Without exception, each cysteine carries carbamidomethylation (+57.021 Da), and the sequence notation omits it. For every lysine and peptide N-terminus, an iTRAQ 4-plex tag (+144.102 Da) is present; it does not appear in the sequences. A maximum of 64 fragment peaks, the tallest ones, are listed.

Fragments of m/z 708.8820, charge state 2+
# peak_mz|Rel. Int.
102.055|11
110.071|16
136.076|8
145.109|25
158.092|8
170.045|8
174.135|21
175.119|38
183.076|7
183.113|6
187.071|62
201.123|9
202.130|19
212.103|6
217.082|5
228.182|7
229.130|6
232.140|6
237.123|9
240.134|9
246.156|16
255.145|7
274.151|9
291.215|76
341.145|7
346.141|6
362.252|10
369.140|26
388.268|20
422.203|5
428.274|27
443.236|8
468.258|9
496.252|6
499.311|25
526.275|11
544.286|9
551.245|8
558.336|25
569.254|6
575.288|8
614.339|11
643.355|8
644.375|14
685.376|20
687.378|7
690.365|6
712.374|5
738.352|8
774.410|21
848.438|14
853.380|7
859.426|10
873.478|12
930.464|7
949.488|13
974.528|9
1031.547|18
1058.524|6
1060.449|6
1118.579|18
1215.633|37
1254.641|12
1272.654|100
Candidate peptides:
#1 GPSGTVSEAQLAR | 99%
Precursor mass error: +0.3 ppm | Bond coverage: 12 of 12 | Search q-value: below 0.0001 | Protein match: Myoferlin (Myof, Q69ZN7) | Location: 168-180 | Measured neutral mass: 1415.749 Da
Ion assignments:
175.119,y1
1215.633,y12
145.109,intact tag
558.336,y5
774.410,y7
174.135,a1
202.130,b1
1118.579,y11
1031.547,y10
246.156,y2
873.478,y8
526.275,b5-H2O
102.055,Imm-E
859.426,b8
544.286,b5
974.528,y9
643.355,b6
158.092,y1-NH3
443.236,b4
687.378,y6
930.464,b9
1058.524,b10
229.130,y2-NH3
712.374,b7-H2O

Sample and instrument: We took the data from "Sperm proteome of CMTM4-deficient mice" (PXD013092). Organism of origin: Mus musculus. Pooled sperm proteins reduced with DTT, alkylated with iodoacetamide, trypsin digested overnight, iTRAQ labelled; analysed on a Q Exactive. Recorded for this sample: material: sperm; itraq mix: Cmtm4 knockout and wild type. The digestion used trypsin. Tandem mass spectra were obtained on Q Exactive.